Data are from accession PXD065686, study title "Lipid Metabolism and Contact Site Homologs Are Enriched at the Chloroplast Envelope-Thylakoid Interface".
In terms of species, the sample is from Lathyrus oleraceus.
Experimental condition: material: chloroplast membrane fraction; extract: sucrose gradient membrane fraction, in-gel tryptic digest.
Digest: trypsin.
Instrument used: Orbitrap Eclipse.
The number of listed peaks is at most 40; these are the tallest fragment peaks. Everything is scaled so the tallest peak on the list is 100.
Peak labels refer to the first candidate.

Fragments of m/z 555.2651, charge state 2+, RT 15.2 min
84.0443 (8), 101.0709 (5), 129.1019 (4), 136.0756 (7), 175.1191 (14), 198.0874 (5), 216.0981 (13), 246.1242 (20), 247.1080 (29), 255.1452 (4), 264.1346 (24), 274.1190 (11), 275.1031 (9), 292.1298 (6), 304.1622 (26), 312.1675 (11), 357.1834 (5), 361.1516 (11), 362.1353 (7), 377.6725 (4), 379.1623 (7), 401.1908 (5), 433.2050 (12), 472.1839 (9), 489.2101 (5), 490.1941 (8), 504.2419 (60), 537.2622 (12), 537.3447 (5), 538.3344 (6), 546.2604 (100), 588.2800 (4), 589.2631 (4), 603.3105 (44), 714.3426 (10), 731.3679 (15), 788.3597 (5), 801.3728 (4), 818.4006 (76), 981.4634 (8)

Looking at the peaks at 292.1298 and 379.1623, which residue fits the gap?
The spacing of 87.0325 matches serine (S), whose residue mass is 87.0320.

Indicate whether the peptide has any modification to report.
Nope.

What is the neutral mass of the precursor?
1108.516 Da, obtained as 2 × (m/z − 1.00728).

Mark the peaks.
E-H2O immonium	84.0443
a1	101.0709
Y immonium	136.0756
y1	175.1191
int. SQ-H2O	198.0874
int. SQ	216.0981
a2	264.1346
b2-H2O	274.1190
b2-NH3	275.1031
b2	292.1298
y2	304.1622
y6-H2O 2+	357.1834
b3-H2O	361.1516
b3-NH3	362.1353
b3	379.1623
y7-NH3 2+	401.1908
y3	433.2050
b4-H2O	489.2101
b4-NH3	490.1941
y4	504.2419
parent-H2O 2+	546.2604
b5-H2O	588.2800
b5-NH3	589.2631
y5	603.3105
y6-NH3	714.3426
y6	731.3679
b7-H2O	788.3597
y7-NH3	801.3728
y7	818.4006
y8	981.4634

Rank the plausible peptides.
QYSQVAEER (confidence 0.99)

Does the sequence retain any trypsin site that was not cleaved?
None.

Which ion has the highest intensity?
m/z 546.2604 is labelled parent-H2O 2+, which refers to the whole peptide after loss of water.